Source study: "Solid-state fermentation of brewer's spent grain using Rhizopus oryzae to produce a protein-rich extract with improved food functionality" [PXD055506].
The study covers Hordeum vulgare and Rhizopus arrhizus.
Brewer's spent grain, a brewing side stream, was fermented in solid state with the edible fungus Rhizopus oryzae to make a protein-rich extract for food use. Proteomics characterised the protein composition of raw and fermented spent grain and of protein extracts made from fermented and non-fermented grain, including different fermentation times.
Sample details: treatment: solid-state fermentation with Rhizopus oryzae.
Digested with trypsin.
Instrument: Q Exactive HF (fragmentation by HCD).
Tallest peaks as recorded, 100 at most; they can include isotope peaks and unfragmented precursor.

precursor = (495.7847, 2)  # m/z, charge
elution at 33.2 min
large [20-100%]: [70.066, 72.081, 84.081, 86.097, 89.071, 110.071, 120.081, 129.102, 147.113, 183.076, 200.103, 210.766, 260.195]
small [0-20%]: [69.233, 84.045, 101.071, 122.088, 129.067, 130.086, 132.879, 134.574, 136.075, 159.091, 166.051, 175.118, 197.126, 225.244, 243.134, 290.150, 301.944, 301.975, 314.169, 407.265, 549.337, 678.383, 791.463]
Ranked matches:
  AQLEAAFLK: high, 99%
Calculated monoisotopic mass: 989.5546 Da
Error: +0.3 ppm
Share of listed intensity explained: 55%
Bond coverage: 6 of 8
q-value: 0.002
Protein: Peroxidase (LOC123429457, F2E8K5)
Position in protein: 163-171
Organism: Hordeum vulgare
Observed mass: 989.555 Da
Matched peaks: 84.05 = Imm-E-H2O, 84.08 = Imm-K-NH3, 86.10 = Imm-L/I, 101.07 = Imm-Q, 120.08 = Imm-F, 129.10 = y1-H2O, 130.09 = y1-NH3, 147.11 = y1, 183.08 = b2-NH3, 200.10 = b2, 260.20 = y2, 290.15 = internal AAF, 314.17 = internal LEA, 407.27 = y3, 549.34 = y5, 678.38 = y6, 791.46 = y7